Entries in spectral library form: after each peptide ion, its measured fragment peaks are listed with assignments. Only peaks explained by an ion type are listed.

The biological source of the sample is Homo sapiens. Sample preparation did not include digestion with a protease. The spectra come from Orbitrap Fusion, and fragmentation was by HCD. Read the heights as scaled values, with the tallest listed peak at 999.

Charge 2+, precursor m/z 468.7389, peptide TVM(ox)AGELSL
84.044(31) = E-18 immonium
86.096(999) = L/I immonium
102.055(37) = E immonium
132.102(754) = y1
173.128(400) = a2
183.113(23) = b2-18
187.071(22) = internal GE
191.085(77) = internal M(ox)A-28
201.123(243) = b2
219.080(204) = internal M(ox)A
219.134(623) = y2
240.098(22) = internal AGE-18
247.112(33) = internal VM(ox)
258.109(27) = internal AGE
276.102(38) = internal M(ox)AG
284.161(23) = b3-64
300.157(21) = internal GEL
332.217(57) = y3
348.159(86) = b3
405.145(118) = internal M(ox)AGE
419.197(28) = b4
458.206(24) = b5-18
459.735(114) = precursor-18(2+)
476.217(35) = b5
541.261(54) = b6-64
577.266(38) = a6
587.252(129) = b6-18
605.263(267) = b6
654.349(47) = b7-64
700.336(138) = b7-18
718.347(285) = b7
736.358(29) = y7
787.368(190) = b8-18
805.379(209) = b8
Probability: 99%